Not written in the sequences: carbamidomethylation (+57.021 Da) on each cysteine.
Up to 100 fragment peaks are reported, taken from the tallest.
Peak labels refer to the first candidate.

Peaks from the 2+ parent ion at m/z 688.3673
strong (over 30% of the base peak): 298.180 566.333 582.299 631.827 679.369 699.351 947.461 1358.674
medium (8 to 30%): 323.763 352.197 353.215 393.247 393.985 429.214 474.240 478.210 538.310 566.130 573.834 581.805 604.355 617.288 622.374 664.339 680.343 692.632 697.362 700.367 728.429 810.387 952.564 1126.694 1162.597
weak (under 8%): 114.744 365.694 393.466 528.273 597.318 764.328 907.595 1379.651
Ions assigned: 679.369: y7; 947.461: y9; 474.240: y9^2+; 631.827: y12^2+; 566.333: b5; 697.362: b6; 298.180: b3-18; 352.197: TLH internal
Proposed sequence: ITTLHMPGGHGVR
Confidence: 0.90
Molecular formula: C59H98N20O16S; Calculated monoisotopic mass: 1374.7190 Da; Mass error: +0.7 ppm; Backbone bonds with an ion: 4 of 12; Observed mass: 1374.720 Da; Order not shown by the fragments: T2-L4, P7-R13

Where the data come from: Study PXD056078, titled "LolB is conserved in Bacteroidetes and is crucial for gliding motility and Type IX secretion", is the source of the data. The sample was obtained from Flavobacterium johnsoniae. Outer membrane fractions of Flavobacterium johnsoniae wild type and lolA1 or lolB1 deletion strains grown in rich CYE medium were compared by label-free proteomics. The aim was to see which outer membrane proteins and lipoproteins, especially gliding and Type IX secretion components, depend on LolA1 and LolB1. The protein sample was treated with trypsin for digestion. Instrument | timsTOF Pro.